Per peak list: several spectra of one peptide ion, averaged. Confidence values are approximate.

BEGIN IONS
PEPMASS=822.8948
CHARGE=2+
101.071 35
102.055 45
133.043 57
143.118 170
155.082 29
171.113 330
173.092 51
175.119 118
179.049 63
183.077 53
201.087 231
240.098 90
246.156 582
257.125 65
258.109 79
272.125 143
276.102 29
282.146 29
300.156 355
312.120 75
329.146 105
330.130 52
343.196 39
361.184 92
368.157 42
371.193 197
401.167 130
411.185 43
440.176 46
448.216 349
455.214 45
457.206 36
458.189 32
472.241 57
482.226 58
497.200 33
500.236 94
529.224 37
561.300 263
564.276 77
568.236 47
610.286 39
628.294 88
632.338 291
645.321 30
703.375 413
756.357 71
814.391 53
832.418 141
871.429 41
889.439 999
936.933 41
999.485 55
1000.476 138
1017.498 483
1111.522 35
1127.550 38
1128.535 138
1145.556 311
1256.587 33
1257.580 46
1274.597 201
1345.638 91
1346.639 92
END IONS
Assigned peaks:
175.119 y1 +R
246.156 y2 +A
361.184 y3 +D
448.216 y4 +S
561.300 y5 +L
632.338 y6 +A
703.375 y7 +A
832.418 y8 +E
889.439 y9 +G
1017.498 y10 +Q
1145.556 y11 +Q
1274.597 y12 +E
1345.638 y13 +A
171.113 b2 +VA
300.156 b3 +E
371.193 b4 +A
500.236 b5 +E
628.294 b6 +Q
756.357 b7 +Q
871.429 y9-18
999.485 y10-18
1000.476 y10-17
1127.550 y11-18
1128.535 y11-17
564.276 y11-18(2+)
1256.587 y12-18
1257.580 y12-17
282.146 b3-18
482.226 b5-18
610.286 b6-18
143.118 a2
343.196 a4
472.241 a5
814.391 prec-17(2+)
173.092 internal-AE-28
183.077 internal-AE-18
201.087 internal-AE
240.098 internal-EQ-18
257.125 internal-QQ
258.109 internal-EQ
272.125 internal-AEA
312.120 internal-EAE-18
329.146 internal-AEQ
330.130 internal-EAE
401.167 internal-AEAE
457.206 internal-AEQQ
458.189 internal-EAEQ
101.071 immonium Q
102.055 immonium E
1346.639 y13 M+1
Top candidate: VAEAEQQGEAALSDAR (firm, 99%)
Theoretical neutral mass: 1643.7751 Da
Backbone bonds with an ion: 14 of 15
Protein: Keratin, type II cuticular Hb5 (KRT85, P78386)
Order not shown by the fragments: V1-A2

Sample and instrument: Source organism: Homo sapiens. Fragmentation used: HCD.